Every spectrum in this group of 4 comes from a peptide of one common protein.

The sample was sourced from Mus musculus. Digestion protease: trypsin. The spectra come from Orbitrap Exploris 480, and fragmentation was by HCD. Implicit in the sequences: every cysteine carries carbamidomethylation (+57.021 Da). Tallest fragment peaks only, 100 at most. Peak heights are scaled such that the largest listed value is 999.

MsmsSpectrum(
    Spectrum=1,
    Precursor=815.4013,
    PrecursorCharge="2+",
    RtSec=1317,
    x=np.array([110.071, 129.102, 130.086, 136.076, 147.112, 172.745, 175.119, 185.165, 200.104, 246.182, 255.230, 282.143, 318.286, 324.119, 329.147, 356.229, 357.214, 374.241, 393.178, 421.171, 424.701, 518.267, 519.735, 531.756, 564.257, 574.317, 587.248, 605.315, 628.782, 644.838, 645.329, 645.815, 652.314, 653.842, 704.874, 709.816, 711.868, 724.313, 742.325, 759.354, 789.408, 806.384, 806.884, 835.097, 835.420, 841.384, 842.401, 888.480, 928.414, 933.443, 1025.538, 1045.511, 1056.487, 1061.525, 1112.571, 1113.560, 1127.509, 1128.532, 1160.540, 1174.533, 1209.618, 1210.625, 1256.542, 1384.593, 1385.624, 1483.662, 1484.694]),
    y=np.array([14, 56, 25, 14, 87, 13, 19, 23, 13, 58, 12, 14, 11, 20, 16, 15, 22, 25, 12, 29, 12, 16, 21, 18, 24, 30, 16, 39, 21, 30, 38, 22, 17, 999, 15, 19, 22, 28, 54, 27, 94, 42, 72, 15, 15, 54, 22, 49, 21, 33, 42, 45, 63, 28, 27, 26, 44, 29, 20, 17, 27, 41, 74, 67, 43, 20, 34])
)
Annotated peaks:
y1 +K 147.11
y2 +V 246.18
y3 +Q 374.24
y5 +AE 574.32
y7 +SQ 789.41
y8 +V 888.48
y9 +H 1025.54
y10 +S 1112.57
y11 +P 1209.62
y11 2+ 605.32
y12 2+ +P 653.84
b3 +[-17.0265]-QPD 324.12
b4 +P 421.17
b7 +PSH 742.33
b8 +V 841.38
b9 +S 928.41
b10 +Q 1056.49
b11 +A 1127.51
b11 2+ 564.26
b12 +E 1256.54
b12 2+ 628.78
b14 +QV 1483.66
y1-H2O 129.10
y1-NH3 130.09
y3-H2O 356.23
y3-NH3 357.21
y12-H2O 2+ 644.84
y12-NH3 2+ 645.33
b6-H2O 587.25
b7-H2O 724.31
b10-H2O 2+ 519.74
a4 393.18
precursor-H2O 2+ 806.38
precursor-NH3 2+ 806.88
internal QA 200.10
internal PPS 282.14
internal QAE 329.15
imm(H) 110.07
Best candidate: [-17.0265]-QPDPPSHVSQAEQVK
Confidence in the match: 0.99

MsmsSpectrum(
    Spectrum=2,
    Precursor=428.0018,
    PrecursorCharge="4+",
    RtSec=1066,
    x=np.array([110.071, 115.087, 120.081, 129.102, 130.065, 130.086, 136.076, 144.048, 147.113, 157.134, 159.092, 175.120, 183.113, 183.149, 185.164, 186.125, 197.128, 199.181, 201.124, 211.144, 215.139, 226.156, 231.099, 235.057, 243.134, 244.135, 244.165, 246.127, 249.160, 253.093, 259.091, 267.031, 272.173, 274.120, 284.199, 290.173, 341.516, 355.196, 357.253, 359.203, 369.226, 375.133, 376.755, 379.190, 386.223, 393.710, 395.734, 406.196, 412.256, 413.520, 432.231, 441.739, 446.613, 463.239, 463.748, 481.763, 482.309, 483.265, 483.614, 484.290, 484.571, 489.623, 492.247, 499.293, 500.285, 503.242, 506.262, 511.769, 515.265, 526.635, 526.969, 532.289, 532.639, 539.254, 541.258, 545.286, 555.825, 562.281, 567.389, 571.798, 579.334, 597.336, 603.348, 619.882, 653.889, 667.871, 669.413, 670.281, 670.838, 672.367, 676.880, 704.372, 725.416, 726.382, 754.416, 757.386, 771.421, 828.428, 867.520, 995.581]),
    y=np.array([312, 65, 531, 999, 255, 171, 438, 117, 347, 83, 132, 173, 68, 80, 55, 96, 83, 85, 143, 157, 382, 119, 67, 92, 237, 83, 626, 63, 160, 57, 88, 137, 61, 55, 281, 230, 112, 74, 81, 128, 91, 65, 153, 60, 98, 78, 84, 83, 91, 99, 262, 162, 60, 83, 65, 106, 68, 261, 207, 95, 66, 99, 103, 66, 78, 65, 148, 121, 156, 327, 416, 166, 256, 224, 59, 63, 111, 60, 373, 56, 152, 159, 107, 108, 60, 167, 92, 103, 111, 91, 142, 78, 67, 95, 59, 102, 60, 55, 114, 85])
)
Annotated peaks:
y1 +K 147.11
y2 +P 244.17
y3 +L 357.25
y5 +PL 567.39
y5 2+ 284.20
y7 2+ +GK 376.76
y8 +D 867.52
y10 2+ +DK 555.83
y11 2+ +K 619.88
y12 2+ +V 669.41
y12 3+ 446.61
y13 3+ +E 489.62
y14 3+ +E 532.64
b2 +LE 243.13
b10 2+ 571.80
b12 2+ +PL 676.88
y1-H2O 129.10
y1-NH3 130.09
y2-H2O 226.16
y13-NH3 2+ 725.42
b12-H2O 2+ 667.87
a2 215.14
Best candidate: LEEVKDKDGKPLLPK
Confidence in the match: 0.99

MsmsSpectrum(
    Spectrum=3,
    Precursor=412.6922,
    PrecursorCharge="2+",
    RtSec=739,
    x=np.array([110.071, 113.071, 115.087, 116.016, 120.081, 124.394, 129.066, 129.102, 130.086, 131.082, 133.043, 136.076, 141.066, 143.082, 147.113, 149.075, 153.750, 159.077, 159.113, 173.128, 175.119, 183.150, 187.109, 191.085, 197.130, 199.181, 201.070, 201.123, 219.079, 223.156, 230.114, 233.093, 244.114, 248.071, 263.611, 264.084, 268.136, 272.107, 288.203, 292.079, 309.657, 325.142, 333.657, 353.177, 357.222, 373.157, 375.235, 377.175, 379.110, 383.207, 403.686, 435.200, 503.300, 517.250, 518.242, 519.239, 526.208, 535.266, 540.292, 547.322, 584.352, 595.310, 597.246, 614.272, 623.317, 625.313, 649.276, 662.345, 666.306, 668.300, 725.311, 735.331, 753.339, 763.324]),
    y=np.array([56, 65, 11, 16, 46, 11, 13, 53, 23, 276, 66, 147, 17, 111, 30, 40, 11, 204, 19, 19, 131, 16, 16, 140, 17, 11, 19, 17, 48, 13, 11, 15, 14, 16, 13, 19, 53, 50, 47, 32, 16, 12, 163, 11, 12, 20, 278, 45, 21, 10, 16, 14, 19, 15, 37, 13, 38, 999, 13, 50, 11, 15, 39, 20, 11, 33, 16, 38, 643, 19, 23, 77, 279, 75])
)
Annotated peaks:
y1 +R 175.12
y2 +I 288.20
y3 +S 375.24
y4 +C 535.27
y4 2+ 268.14
y5 +M 666.31
y5 2+ 333.66
y6 +S 753.34
y6 2+ 377.18
b2 +AS 159.08
y3-H2O 357.22
y4-NH3 518.24
y5-NH3 649.28
y5-NH3 2+ 325.14
y6-H2O 735.33
b2-H2O 141.07
b3-H2O 272.11
a2 131.08
precursor-H2O 2+ 403.69
internal SI-CO 173.13
internal SM-CO 191.09
internal SM-H2O 201.07
internal SI 201.12
internal SM 219.08
internal CS 248.07
internal MC-CO 264.08
internal MC 292.08
internal SMC 379.11
imm(C(cam)) 133.04
Best candidate: ASMCSIR
Confidence in the match: 0.99

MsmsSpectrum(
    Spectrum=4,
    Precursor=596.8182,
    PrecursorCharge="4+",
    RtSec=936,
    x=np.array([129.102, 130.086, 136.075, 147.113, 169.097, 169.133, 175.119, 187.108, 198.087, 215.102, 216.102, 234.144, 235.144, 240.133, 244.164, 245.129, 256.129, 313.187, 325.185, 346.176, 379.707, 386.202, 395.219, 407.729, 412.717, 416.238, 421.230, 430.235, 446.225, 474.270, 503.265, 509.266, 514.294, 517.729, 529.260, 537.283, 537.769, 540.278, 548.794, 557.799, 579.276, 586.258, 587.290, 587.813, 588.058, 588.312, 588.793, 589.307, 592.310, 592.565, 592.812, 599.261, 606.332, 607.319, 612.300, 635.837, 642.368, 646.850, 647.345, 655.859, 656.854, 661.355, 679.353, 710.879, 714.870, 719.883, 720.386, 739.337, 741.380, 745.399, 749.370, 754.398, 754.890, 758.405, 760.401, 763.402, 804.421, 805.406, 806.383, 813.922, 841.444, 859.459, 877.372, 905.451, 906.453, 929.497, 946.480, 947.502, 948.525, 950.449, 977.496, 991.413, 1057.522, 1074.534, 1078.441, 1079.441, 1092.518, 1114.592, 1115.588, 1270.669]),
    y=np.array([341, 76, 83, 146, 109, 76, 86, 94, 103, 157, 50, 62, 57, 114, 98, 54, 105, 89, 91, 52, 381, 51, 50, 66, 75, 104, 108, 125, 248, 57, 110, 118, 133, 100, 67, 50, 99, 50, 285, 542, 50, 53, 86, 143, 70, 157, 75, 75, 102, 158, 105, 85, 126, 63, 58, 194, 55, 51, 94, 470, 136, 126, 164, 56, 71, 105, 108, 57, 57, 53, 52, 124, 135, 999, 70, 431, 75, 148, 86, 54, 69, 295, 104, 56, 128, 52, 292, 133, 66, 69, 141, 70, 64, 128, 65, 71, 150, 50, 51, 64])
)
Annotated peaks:
y1 +K 147.11
y4 +PSD 446.23
y6 +SK 661.36
y9 +STP 946.48
y10 +Q 1074.53
y10 2+ 537.77
y12 +PV 1270.67
y12 2+ 635.84
y13 2+ +S 679.35
y14 2+ +A 714.87
b3 +KEQ 386.20
b4 +K 514.29
b6 +PF 758.41
b6 2+ 379.71
b7 +T 859.46
b7 2+ 430.24
b10 +PAS 1114.59
b10 2+ 557.80
b11 2+ +P 606.33
b12 2+ +V 655.86
b13 2+ +Q 719.88
b14 2+ +S 763.40
b14 3+ 509.27
b15 2+ +T 813.92
y1-H2O 129.10
y1-NH3 130.09
y4-NH3 2+ 215.10
y10-NH3 1057.52
y10-NH3 2+ 529.26
b2-H2O 240.13
b6-NH3 741.38
b7-H2O 841.44
b7-H2O 2+ 421.23
b10-H2O 2+ 548.79
b12-H2O 2+ 646.85
b12-NH3 2+ 647.35
b13-H2O 2+ 710.88
b14-H2O 2+ 754.40
b14-NH3 2+ 754.89
b15-NH3 2+ 805.41
precursor-H2O 4+ 592.31
precursor-NH3 4+ 592.57
internal PA 169.10
internal PF 245.13
internal PAS 256.13
internal PSK 313.19
internal PVQ 325.19
internal PFT 346.18
internal KPFT 474.27
internal PSKPSD 612.30
precursor-NH3 4+ M+1 592.81
b13 2+ M+1 720.39
b10 M+1 1115.59
Best candidate: KEQKPFTPASPVQSTPSKPSDK
Confidence in the match: 0.99

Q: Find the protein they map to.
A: Calpastatin (Cast, P51125).

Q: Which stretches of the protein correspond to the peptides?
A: KEQKPFTPASPVQSTPSKPSDK (210-231), QPDPPSHVSQAEQVK (382-396), ASMCSIR (488-494), LEEVKDKDGKPLLPK (561-575).

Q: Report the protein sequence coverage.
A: Residues covered: 59; residues in the protein: 788; coverage: 7%.